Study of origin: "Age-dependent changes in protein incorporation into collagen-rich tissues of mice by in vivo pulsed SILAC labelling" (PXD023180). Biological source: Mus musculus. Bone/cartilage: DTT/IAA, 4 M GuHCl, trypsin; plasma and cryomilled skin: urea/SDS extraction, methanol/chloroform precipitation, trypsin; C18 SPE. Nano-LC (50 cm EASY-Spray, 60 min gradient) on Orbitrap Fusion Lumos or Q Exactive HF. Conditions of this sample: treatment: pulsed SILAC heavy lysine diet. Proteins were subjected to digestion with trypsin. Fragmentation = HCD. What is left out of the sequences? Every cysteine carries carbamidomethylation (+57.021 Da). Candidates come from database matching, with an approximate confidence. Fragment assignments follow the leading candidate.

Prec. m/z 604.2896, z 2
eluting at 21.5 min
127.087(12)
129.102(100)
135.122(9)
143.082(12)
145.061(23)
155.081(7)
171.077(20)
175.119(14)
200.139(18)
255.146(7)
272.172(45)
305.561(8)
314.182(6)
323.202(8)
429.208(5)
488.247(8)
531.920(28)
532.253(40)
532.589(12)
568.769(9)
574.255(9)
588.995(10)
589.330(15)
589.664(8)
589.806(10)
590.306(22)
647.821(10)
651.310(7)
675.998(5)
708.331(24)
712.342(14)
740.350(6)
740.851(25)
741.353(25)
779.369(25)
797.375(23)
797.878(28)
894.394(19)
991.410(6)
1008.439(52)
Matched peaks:
m/z 175.119: y1
m/z 200.139: b2
m/z 255.146: y2-NH3
m/z 272.172: y2
m/z 314.182: b3
m/z 429.208: b4
m/z 488.247: y4
m/z 568.769: y10++
m/z 651.310: y5
m/z 708.331: y6
m/z 779.369: y7
m/z 894.394: y8
m/z 991.410: y9-NH3
m/z 1008.439: y9
Candidates:
#1 AKNDAGYSEPR: 0.99
Modifications: none | Chemical formula: C50H78N16O19 | Explained intensity: 34% | Backbone bonds with an ion: 9 of 10 | Precursor neutral mass: 1206.565 Da | Order not fixed by the main ion series: S8-E9